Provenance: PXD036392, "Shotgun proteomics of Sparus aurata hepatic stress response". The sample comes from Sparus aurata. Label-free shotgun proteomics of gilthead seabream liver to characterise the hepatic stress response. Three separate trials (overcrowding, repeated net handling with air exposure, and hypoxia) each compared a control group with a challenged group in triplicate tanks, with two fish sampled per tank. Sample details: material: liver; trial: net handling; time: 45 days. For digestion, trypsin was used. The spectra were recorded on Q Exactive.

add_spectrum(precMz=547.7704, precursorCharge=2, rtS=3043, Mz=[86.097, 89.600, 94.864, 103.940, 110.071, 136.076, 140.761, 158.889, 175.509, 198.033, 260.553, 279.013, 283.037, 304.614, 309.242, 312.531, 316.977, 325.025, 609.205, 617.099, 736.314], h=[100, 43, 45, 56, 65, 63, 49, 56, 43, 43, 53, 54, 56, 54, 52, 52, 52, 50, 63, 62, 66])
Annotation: b(6) (736.314); imm. L/I (86.097)
Peptide: VLM(ox)TC(cam)DLAR
Reliability: 60%
Observed mass: 1093.526 Da